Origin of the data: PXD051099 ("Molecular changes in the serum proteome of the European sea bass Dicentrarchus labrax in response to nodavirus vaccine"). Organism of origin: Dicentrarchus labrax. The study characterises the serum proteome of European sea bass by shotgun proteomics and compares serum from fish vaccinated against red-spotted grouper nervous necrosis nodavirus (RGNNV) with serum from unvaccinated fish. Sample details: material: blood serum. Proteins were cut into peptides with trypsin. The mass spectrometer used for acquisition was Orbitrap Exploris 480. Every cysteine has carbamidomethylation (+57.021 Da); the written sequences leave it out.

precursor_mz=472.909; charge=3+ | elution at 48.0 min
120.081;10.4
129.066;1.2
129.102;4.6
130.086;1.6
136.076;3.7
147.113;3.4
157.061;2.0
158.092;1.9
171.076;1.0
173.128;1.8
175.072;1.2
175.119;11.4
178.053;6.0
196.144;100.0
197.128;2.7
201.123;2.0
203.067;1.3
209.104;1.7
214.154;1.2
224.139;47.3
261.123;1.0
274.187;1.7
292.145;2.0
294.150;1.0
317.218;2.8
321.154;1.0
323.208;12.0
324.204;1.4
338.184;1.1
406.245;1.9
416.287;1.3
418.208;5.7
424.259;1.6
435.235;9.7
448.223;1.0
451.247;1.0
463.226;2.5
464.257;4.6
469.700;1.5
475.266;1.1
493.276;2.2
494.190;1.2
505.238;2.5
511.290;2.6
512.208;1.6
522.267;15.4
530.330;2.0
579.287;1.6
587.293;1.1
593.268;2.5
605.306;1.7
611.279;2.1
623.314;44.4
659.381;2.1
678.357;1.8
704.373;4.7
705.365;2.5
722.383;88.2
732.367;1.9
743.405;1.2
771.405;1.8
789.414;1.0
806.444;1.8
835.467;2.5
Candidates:
#1 SDAHTVFQ(deam)NVGLK 80%
#2 SDAHTVFQN(deam)VGLK 5%
Localization is not certain.
Source protein: Alpha-2-macroglobulin (LOC127362165, A0A8P4G730)
Protein positions: 670-682
Precursor neutral mass: 1415.705 Da
Ions assigned, assuming the first: 120.081: Imm-F, 129.102: y1-H2O, 130.086: y1-NH3, 147.113: y1, 175.072: a2, 203.067: b2, 317.218: y3, 416.287: y4, 512.208: b5, 530.330: y5, 593.268: b6-H2O, 611.279: b6, 789.414: y7-NH3, 806.444: y7